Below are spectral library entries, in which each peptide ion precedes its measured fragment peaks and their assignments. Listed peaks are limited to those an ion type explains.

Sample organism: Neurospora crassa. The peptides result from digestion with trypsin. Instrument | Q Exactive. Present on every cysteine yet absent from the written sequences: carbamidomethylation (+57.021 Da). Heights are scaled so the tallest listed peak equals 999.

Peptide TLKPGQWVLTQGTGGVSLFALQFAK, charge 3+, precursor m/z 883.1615
101.072 127 Imm-Q
120.081 271 Imm-F
129.103 999 y1-H2O
130.087 54 y1-NH3
147.113 110 y1
155.082 48 int(PG)
159.077 41 int(GT)
159.092 133 Imm-W
185.129 40 int(AL)
187.145 274 a2
201.124 63 y2-NH3
212.104 39 int(TQ-H2O)
215.140 107 b2
218.151 83 y2
219.114 51 int(FA)
230.113 91 int(TQ)
233.165 48 int(LF-CO)
242.151 72 int(LQ)
242.186 41 int(LK)
261.160 71 int(LF)
283.141 223 int(PGQ)
287.136 45 int(TQG)
313.189 48 b6^2+
332.198 52 int(LFA)
348.193 54 y3-NH3
365.219 171 y3
419.230 54 int(SLFA)
460.259 49 int(FALQ)
469.221 152 int(PGQW)
475.269 70 y4-H2O
476.252 81 y4-NH3
493.280 103 y4
568.289 167 int(PGQWV)
606.366 132 y5
625.374 62 b6
677.402 166 y6
681.374 98 int(PGQWVL)
811.450 89 b7
824.470 235 y7
892.500 43 b8-H2O
910.515 90 b8
937.557 78 y8
1023.607 41 b9
1024.587 239 y9
1237.693 61 y12
Confidence: 0.99

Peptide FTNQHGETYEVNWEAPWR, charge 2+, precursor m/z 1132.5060
101.072 58 Imm-Q
110.072 641 Imm-H
120.081 289 Imm-F
136.076 79 Imm-Y
159.092 66 Imm-W
175.120 350 y1
195.089 163 int(HG)
221.128 68 a2
231.113 79 b2-H2O
243.109 191 int(NQ)
249.124 188 b2
284.141 176 int(PW)
306.120 131 int(HGE-H2O)
324.129 99 int(HGE)
345.159 67 b3-H2O
441.226 287 y3-NH3
458.252 645 y3
491.223 207 b4
529.290 820 y4
600.291 350 a5
628.284 218 b5
658.337 247 y5
685.303 141 b6
814.350 112 b7
844.415 287 y6
878.409 56 y14-H2O^2+
887.400 327 y14^2+
897.374 51 b8-H2O
941.421 70 y7-NH3
958.451 464 y7
1057.528 361 y8
1123.495 63 precursor-H2O^2+
1186.572 321 y9
1207.500 58 b10
1349.636 278 y10
1450.676 393 y11
1579.688 170 y12
1618.702 59 y13-H2O
1636.742 999 y13
Confidence: 0.99